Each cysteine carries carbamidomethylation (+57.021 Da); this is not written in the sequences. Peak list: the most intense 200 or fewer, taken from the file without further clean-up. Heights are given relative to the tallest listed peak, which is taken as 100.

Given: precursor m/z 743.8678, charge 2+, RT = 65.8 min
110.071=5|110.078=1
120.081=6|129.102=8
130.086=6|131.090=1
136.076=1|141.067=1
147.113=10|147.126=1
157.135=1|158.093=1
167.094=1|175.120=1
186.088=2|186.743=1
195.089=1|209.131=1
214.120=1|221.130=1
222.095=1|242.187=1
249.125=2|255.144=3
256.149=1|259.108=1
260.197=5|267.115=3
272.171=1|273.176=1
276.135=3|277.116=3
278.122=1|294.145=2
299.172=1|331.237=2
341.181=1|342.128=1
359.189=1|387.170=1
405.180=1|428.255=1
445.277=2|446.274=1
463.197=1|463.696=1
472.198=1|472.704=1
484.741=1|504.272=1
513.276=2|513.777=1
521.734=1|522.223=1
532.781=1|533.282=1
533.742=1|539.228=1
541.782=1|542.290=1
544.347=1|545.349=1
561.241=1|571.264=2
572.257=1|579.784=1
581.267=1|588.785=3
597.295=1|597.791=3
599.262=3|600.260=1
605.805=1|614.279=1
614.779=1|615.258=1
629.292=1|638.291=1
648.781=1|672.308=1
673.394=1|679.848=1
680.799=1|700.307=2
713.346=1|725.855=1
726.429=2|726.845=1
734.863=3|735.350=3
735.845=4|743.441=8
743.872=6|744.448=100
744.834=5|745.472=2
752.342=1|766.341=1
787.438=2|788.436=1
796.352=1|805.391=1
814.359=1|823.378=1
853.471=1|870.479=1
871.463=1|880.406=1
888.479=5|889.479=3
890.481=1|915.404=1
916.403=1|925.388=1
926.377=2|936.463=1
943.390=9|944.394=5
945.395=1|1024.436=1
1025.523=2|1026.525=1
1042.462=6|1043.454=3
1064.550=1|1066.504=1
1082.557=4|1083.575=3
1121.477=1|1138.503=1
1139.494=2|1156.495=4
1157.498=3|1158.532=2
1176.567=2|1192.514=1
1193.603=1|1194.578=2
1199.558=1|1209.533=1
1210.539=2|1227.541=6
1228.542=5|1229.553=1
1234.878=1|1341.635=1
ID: [Formyl]-TFQGHTNEVNAIK - good
Modified residues: formylation on the N-terminus
Chemical formula: C64H99N19O22
Precursor error: -0.1 ppm
Backbone bonds with an ion: 11 of 12
Precursor neutral mass: 1485.721 Da
Order not shown by the fragments: T1-F2
Assigned peaks: {"110.071": "immonium H", "120.081": "immonium F", "129.102": "y1-H2O", "130.086": "y1-NH3", "131.090": "y1-NH3 isotope", "147.113": "y1", "158.093": "internal QG-CO", "167.094": "internal GH-CO", "186.088": "internal QG", "195.089": "internal GH", "214.120": "internal VN", "242.187": "y2-H2O", "249.125": "a2", "259.108": "b2-H2O", "260.197": "y2", "276.135": "internal FQ", "277.116": "b2", "278.122": "b2 isotope", "299.172": "internal NAI", "331.237": "y3", "387.170": "b3-H2O", "405.180": "b3", "428.255": "y4-NH3", "445.277": "y4", "463.197": "b8-H2O++", "463.696": "b8-H2O++ isotope", "472.198": "b8++", "472.704": "b8++ isotope", "504.272": "y9-H2O++", "513.276": "y9++", "513.777": "y9++ isotope", "521.734": "b9++", "532.781": "y10-H2O++", "533.282": "y10-H2O++ isotope", "541.782": "y10++", "544.347": "y5", "545.349": "y5 isotope", "571.264": "a5", "597.295": "y11-NH3++", "599.262": "b5", "600.260": "b5 isotope", "605.805": "y11++", "614.279": "b11++", "614.779": "b11++ isotope", "672.308": "a6", "673.394": "y6", "700.307": "b6", "734.863": "precursor-H2O++", "735.350": "precursor-NH3++", "743.872": "precursor++", "787.438": "y7", "788.436": "y7 isotope", "814.359": "b7", "870.479": "y8-H2O", "871.463": "y8-NH3", "888.479": "y8", "889.479": "y8 isotope", "890.481": "y8 2nd isotope", "925.388": "b8-H2O", "926.377": "b8-NH3", "943.390": "b8", "944.394": "b8 isotope", "945.395": "b8 2nd isotope", "1024.436": "b9-H2O", "1025.523": "y9", "1026.525": "y9 isotope", "1042.462": "b9", "1064.550": "y10-H2O", "1082.557": "y10", "1138.503": "b10-H2O", "1139.494": "b10-NH3", "1156.495": "b10", "1157.498": "b10 isotope", "1193.603": "y11-NH3", "1209.533": "b11-H2O", "1227.541": "b11", "1228.542": "b11 isotope", "1229.553": "b11 2nd isotope"}

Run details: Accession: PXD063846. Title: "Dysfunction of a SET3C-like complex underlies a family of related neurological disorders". The biological source of the sample is Mus musculus. Sample details: strain: Flp-In T-REx 293; material: cells; genotype: TBLR1 knockout; treatment: bait: wild-type TBLR1-mCherry. Enzymatic digestion was performed using trypsin. The fragmentation method was HCD.